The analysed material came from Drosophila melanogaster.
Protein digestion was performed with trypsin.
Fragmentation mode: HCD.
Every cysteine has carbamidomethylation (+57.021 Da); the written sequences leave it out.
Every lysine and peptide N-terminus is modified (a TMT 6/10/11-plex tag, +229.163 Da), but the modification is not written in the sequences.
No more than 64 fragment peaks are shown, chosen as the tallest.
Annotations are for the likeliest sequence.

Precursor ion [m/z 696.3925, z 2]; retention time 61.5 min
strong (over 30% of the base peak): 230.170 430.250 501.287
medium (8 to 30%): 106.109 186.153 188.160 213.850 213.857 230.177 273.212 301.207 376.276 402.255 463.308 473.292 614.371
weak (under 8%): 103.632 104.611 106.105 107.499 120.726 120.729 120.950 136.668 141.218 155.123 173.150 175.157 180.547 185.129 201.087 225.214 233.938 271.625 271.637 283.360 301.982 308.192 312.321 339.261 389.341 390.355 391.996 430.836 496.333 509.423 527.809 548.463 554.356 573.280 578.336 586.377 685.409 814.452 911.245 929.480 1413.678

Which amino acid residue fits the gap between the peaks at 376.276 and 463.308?
The gap is 87.032, which matches serine (S), residue mass 87.032.

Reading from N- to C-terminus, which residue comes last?
Lysine [K].

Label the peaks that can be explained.
376.28 y1 +K, 463.31 y2 +S, 578.34 y3 +D, 301.21 b1 +A, 430.25 b2 +E, 501.29 b3 +A, 614.37 b4 +L, 685.41 b5 +A, 814.45 b6 +E, 929.48 b7 +D, 273.21 a1, 402.26 a2, 473.29 a3, 586.38 a4, 185.13 AL internal, 201.09 EA internal, 230.17 tag ion

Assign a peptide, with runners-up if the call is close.
AEALAEDSK
Chance of being right: 0.99
Also possible: none close